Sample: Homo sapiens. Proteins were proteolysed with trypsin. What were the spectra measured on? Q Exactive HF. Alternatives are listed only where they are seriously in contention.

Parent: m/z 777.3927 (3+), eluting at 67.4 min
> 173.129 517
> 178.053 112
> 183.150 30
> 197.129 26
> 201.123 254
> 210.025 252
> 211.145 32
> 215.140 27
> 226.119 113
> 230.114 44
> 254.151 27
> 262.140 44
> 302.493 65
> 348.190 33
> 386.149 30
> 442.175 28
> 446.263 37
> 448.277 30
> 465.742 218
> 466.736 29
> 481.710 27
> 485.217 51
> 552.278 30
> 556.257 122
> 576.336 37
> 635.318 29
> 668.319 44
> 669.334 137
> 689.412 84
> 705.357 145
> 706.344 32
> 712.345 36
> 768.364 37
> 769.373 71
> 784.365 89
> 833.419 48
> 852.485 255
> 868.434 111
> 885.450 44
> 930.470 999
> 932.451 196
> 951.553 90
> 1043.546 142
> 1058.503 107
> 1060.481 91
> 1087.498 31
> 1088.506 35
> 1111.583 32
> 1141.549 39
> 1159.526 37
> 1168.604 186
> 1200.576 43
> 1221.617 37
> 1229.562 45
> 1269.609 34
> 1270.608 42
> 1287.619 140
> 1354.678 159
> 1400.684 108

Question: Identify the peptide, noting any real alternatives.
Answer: SITC[Carbamidomethyl]IHGVW[Trp->Kynurenin]TQLPQC[Carbamidomethyl]VAIDK - 90%

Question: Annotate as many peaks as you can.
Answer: 262.14: y2, 446.26: y4, 705.36: y6, 833.42: y7, 930.47: y8, 465.74: y8++, 1043.55: y9, 201.12: b2, 712.35: b6, 769.37: b7, 868.43: b8, 1058.50: b9, 1287.62: b11, 1400.68: b12, 1141.55: b10-H2O, 1269.61: b11-H2O, 1270.61: b11-NH3, 635.32: b11-H2O++, 173.13: a2, 183.15: int. LP-CO, 197.13: int. IT-H2O, 211.15: int. LP, 215.14: int. IT, 226.12: int. PQ, 230.11: int. TQ, 386.15: int. PQC[Carbamidomethyl], 485.22: int. PQC[Carbamidomethyl]V, 556.26: int. PQC[Carbamidomethyl]VA

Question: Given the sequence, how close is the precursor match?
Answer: The theoretical value, m/z 777.3926, yields a relative error of +0.2 ppm.

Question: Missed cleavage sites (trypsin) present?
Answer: None.

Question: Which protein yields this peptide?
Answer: Complement factor H (CFH, P08603), residues 730 to 749.